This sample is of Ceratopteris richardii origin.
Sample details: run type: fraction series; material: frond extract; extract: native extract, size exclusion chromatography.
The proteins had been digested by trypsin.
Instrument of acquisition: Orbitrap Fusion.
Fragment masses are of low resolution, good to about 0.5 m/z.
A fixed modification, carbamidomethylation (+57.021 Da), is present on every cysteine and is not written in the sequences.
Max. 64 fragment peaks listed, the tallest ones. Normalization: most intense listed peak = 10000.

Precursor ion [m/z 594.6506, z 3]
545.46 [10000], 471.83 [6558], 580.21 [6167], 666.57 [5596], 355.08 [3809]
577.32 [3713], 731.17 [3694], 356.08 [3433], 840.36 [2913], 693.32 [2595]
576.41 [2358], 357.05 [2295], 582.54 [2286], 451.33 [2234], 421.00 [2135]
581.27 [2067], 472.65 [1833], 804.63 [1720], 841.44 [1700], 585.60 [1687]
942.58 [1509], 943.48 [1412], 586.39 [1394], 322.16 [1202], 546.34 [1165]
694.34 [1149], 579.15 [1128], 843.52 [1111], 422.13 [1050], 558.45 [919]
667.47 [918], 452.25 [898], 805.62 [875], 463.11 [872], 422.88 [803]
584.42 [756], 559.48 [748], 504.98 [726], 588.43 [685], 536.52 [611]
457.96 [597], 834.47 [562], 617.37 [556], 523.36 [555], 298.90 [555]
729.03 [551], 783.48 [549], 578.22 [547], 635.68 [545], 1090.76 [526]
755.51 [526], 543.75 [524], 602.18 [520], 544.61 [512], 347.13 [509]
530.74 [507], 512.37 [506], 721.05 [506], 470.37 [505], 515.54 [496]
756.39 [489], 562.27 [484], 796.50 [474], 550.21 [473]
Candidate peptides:
  RPPTPFFVFLEEFR - confident
Modifications: none | Elemental formula: C88H124N20O20 | Theoretical neutral mass: 1780.9301 Da | Error: -0.1 ppm | Explained intensity: 52% | Bond coverage: 8 of 13 | From protein: HMG box domain-containing protein (KP509_07G004800, A0A8T2UE09) | Protein positions: 76-89 | Observed mass: 1780.930 Da | Order not shown by the fragments: R1-P5, F13-R14
Ion assignments:
545.46 [10000] (b9++), 471.83 [6558] (b8++), 580.21 [6167] (y4), 666.57 [5596] (b11++), 355.08 [3809] (n/a)
577.32 [3713] (n/a), 731.17 [3694] (b12++), 356.08 [3433] (n/a), 840.36 [2913] (y6), 693.32 [2595] (y5)
576.41 [2358] (n/a), 357.05 [2295] (n/a), 582.54 [2286] (n/a), 451.33 [2234] (y3), 421.00 [2135] (n/a)
581.27 [2067] (y4 M+1), 472.65 [1833] (n/a), 804.63 [1720] (b13++ or y13-H2O++), 841.44 [1700] (y6 M+1), 585.60 [1687] (n/a)
942.58 [1509] (b8), 943.48 [1412] (n/a), 586.39 [1394] (n/a), 322.16 [1202] (y2), 546.34 [1165] (n/a)
694.34 [1149] (y5 M+1), 579.15 [1128] (n/a), 843.52 [1111] (b7), 422.13 [1050] (n/a), 558.45 [919] (n/a)
667.47 [918] (n/a), 452.25 [898] (n/a), 805.62 [875] (n/a), 463.11 [872] (n/a), 422.88 [803] (n/a)
584.42 [756] (n/a), 559.48 [748] (n/a), 504.98 [726] (n/a), 588.43 [685] (n/a), 536.52 [611] (n/a)
457.96 [597] (n/a), 834.47 [562] (n/a), 617.37 [556] (y9++), 523.36 [555] (n/a), 298.90 [555] (n/a)
729.03 [551] (n/a), 783.48 [549] (n/a), 578.22 [547] (n/a), 635.68 [545] (n/a), 1090.76 [526] (n/a)
755.51 [526] (n/a), 543.75 [524] (y8++), 602.18 [520] (n/a), 544.61 [512] (n/a), 347.13 [509] (y5++)
530.74 [507] (n/a), 512.37 [506] (n/a), 721.05 [506] (n/a), 470.37 [505] (y7++), 515.54 [496] (n/a)
756.39 [489] (n/a), 562.27 [484] (y4-H2O), 796.50 [474] (n/a), 550.21 [473] (n/a)